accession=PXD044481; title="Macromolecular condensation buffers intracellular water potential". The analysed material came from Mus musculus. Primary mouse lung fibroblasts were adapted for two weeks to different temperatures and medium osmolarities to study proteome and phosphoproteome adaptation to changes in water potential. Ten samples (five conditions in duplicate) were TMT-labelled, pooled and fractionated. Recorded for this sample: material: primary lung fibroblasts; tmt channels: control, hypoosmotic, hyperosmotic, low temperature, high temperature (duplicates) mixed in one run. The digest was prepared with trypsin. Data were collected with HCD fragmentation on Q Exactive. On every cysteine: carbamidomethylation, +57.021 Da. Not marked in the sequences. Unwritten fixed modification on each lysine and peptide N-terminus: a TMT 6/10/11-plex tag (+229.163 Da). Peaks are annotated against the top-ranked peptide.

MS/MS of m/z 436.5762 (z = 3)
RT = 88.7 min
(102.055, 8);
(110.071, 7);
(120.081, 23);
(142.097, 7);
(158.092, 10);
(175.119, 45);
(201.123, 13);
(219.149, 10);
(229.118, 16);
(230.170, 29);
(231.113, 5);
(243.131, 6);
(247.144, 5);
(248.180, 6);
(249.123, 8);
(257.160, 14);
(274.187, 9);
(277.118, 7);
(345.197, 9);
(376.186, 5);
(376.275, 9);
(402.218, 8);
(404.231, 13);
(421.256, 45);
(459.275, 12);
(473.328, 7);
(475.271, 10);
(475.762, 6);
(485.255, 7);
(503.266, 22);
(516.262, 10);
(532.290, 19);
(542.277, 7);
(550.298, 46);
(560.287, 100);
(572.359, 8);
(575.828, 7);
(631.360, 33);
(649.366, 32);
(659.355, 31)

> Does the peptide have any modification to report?
No, none.

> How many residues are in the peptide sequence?
10 amino acid residues.

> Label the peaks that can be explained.
y1 +R (175.12), y2 +V (274.19), y3 +F (421.26), y4 +E (550.30), y5 +V (649.37), b1 +D (345.20), b2 +G (402.22), b3 +T (503.27), b4 +G (560.29), b5 +V (659.36), y1-NH3 (158.09), y2-NH3 (257.16), y3-NH3 (404.23), y4-H2O (532.29), y5-H2O (631.36), b3-H2O (485.26), b4-H2O (542.28), a3 (475.27), int(VE-CO) (201.12), int(FV-CO) (219.15), int(VE) (229.12), int(FV) (247.14), int(EF-CO) (249.12), int(EF) (277.12), int(VEF) (376.19), imm(E) (102.06), imm(F) (120.08), whole tag (230.17)

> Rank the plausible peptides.
DGTGVVEFVR (prob. 0.99)

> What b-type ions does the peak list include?
b1, b2, b3, b4 and b5.